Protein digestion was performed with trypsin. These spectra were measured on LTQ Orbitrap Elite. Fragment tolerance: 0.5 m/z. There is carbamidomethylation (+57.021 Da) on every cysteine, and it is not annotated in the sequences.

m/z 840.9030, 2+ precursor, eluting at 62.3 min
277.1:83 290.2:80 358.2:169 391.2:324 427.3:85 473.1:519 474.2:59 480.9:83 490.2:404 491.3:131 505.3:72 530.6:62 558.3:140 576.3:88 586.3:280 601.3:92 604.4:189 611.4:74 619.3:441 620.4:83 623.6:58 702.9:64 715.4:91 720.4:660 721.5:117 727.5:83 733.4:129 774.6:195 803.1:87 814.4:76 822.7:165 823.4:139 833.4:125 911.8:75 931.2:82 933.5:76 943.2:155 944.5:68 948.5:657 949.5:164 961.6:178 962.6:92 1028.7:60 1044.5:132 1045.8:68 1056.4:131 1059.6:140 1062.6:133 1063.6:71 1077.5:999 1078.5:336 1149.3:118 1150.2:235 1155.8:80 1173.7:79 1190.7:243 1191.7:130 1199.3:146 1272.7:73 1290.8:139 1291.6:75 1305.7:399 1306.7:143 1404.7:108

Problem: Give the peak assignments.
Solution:
y(9)	1077.5
y(6)	720.4
y(8)	948.5
y(5)	619.3
y(4)	490.2
y(11)	1305.7
y(9) isotope	1078.5
y(3)	391.2
b(5)-H2O	586.3
y(10)	1190.7
b(5)	604.4
b(8)	961.6
b(3)-H2O	358.2
y(8) isotope	949.5
y(11) isotope	1306.7
y(9)-H2O	1059.6
b(11)	1290.8
b(9)	1062.6
b(9)-H2O	1044.5
b(4)	491.3
y(10) isotope	1191.7
b(6)	733.4
y(7)	833.4
y(6) isotope	721.5
y(12)	1404.7
y(5)-H2O	601.3
b(8) isotope	962.6
b(6)-H2O	715.4
a(5)	576.3
b(2)	277.1
y(5) isotope	620.4
y(2)	290.2
a(8)	933.5
b(11) isotope	1291.6
b(11)-H2O	1272.7
b(9) isotope	1063.6
b(8)-NH3	944.5
y(12)++	702.9

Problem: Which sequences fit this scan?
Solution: EFVDIEDLTEVTDR (prob. 99%)